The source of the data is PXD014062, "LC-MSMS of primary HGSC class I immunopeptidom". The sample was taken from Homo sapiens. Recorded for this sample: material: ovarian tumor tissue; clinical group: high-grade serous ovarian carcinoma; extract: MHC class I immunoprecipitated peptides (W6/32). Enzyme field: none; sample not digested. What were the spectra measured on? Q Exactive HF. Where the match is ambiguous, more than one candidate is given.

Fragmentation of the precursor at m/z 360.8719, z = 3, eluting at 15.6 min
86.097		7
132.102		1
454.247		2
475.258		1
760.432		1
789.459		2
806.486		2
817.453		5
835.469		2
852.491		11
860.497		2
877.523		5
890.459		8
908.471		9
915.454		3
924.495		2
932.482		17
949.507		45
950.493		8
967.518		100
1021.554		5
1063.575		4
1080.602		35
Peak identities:
949.507,b8
1080.602,parent
932.482,b8-17
86.097,immonium L/I
817.453,b7-17
924.495,y8
454.247,y8-17^2
760.432,b6-17
132.102,y1
475.258,b8^2
Peptide: RPRRPNGDI
How sure: strong
Alternatives: -
Mods: none; Formula: C44H77N19O13; Calculated mass: 1079.5948 Da; Precursor mass error: -0.9 ppm; Backbone bonds with an ion: 2 of 8; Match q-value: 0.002; Measured neutral mass: 1079.594 Da; Order not fixed by the main ion series: P2-D8